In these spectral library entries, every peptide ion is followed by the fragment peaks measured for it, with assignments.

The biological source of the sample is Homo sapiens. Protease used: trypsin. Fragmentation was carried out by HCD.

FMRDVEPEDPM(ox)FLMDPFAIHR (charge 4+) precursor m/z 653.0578
104.0534	10	Imm-M
110.0719	7	Imm-H
120.0812	54	Imm-F
175.1193	16	y1
217.1340	9	?
227.1028	11	EP internal
245.0958	15	PM(ox) internal
311.1624	7	?
312.1776	17	y2
342.1297	26	PED internal
370.7138	58	y6^2
375.6842	8	?
392.1644	10	PM(ox)F internal
425.2619	22	y3
438.2083	7	b7^2
496.2996	43	y4
497.5809	25	y12^3
505.2489	8	PM(ox)FL internal
550.2442	7	b4
550.2909	7	y9^2
586.2180	8	PEDPM(ox) internal
643.3688	16	y5
649.3144	20	b5
713.8689	7	y12-CH4SO^2
733.2877	8	PEDPM(ox)F internal
740.4211	74	y6
745.8694	28	y12^2
750.3608	11	a6
751.3165	35	PM(ox)FLMD internal
778.3566	100	b6
803.3810	7	y13^2
855.4471	20	y7
856.9791	7	?
916.4285	8	y15^2
986.4905	24	y8
1004.4523	17	b8
1099.5712	8	y9
1101.4644	11	b9-H2O
1119.4792	60	b9
1246.6372	8	y10
Estimated probability: 0.99